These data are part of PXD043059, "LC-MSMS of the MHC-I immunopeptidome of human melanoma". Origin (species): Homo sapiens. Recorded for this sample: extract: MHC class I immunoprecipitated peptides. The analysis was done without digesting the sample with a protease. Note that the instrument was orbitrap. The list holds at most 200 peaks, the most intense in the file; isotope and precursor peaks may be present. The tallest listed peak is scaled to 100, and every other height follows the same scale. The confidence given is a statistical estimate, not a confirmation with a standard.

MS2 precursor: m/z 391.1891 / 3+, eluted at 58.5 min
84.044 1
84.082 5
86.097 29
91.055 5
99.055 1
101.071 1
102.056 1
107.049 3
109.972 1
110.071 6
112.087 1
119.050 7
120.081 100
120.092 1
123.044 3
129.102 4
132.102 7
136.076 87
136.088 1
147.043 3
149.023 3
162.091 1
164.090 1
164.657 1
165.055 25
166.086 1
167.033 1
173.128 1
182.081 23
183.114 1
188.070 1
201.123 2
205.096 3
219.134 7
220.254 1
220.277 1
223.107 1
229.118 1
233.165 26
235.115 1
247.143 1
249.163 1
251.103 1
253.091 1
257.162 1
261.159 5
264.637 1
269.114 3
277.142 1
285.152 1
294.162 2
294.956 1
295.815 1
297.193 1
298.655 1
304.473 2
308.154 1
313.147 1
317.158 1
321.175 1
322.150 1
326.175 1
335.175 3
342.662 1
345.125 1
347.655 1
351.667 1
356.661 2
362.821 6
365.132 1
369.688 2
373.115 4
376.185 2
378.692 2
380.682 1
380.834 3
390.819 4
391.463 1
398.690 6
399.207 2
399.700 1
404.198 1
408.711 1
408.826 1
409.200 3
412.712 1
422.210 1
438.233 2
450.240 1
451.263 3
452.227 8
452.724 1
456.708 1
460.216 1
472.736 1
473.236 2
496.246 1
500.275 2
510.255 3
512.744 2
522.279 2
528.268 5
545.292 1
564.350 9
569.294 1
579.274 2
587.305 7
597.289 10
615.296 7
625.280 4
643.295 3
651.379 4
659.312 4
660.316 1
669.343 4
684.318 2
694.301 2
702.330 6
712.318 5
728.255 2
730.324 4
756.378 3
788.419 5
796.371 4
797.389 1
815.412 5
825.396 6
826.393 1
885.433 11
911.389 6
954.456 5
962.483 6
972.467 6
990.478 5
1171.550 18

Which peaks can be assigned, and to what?
182.081 (y1 +Y); 269.114 (y2 +S); 659.312 (y5 +RFS); 796.371 (y6 +H); 398.690 (y6++); 911.389 (y7 +D); 304.473 (y7+++); 512.744 (y8++ +L); 261.159 (b2 +FL); 376.185 (b3 +D); 669.343 (b5 +HR); 335.175 (b5++); 408.711 (b6++ +F); 452.227 (b7++ +S); 990.478 (b8 +S); 251.103 (y2-H2O); 326.175 (b5-H2O++); 399.700 (b6-H2O++); 885.433 (b7-H2O); 972.467 (b8-H2O); 233.165 (a2); 962.483 (a8); 1171.550 (precursor); 201.123 (int LD-CO); 229.118 (int LD); 253.091 (int DH); 522.279 (int LDHR); 528.268 (int HRFS); 86.097 (imm(L/I)); 110.071 (imm(H)); 112.087 (imm(R-NH3)); 120.081 (imm(F)); 136.076 (imm(Y)); 452.724 (b7++ isotope); 660.316 (y5 isotope)

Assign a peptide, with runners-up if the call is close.
FLDHRFSSY
Certainty: 99%